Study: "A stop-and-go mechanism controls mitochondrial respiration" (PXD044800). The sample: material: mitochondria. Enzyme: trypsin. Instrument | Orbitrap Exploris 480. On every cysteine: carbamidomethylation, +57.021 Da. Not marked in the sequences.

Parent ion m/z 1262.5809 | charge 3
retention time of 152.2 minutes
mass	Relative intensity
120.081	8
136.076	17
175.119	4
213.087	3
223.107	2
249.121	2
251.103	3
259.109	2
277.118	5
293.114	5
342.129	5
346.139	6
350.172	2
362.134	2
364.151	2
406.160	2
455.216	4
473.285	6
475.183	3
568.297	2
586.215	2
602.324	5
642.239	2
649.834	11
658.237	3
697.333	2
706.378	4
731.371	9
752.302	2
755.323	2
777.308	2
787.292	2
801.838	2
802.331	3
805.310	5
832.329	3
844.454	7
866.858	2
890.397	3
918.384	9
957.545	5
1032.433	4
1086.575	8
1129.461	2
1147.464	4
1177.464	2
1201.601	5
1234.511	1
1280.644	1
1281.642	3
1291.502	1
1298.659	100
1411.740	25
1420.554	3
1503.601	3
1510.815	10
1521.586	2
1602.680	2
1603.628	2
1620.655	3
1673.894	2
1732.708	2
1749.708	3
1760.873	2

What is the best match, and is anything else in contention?
YEYSDFINDSGETVEFESYVIPDELLEEGQLR
Reliability: 99%

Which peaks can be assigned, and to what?
120.081: Imm-F
136.076: Imm-Y
175.119: y1
213.087: int PD
223.107: int YS-CO
249.121: int EF-CO
251.103: int YS
259.109: int EF-H2O
277.118: int EF
293.114: b2
342.129: int PDE
346.139: int FES-H2O
350.172: int SYV
364.151: int FES
406.160: int EFE
455.216: int IPDE
473.285: y4
568.297: int PDELL
602.324: y5
649.834: y11²⁺
658.237: b5
706.378: y12²⁺
731.371: y6
777.308: a6
787.292: b6-H2O
805.310: b6
844.454: y7
890.397: a7
918.384: b7
957.545: y8
1032.433: b8
1086.575: y9
1129.461: b9-H2O
1147.464: b9
1201.601: y10
1234.511: b10
1280.644: y11-H2O
1281.642: y11-NH3
1291.502: b11
1298.659: y11
1411.740: y12
1420.554: b12
1503.601: b13-H2O
1510.815: y13
1521.586: b13
1602.680: b14-H2O
1603.628: b14-NH3
1620.655: b14
1673.894: y14
1732.708: b15-NH3
1749.708: b15
1760.873: y15

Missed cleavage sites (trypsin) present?
Missed sites: 0.

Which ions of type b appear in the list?
b2, b5, b6, b7, b8, b9, b10, b11, b12, b13, b14 and b15.

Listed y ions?
y1, y4, y5, y6, y7, y8, y9, y10, y11, y12, y13, y14 and y15.

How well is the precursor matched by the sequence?
Error +1.4 ppm vs. calculated m/z 1262.5791.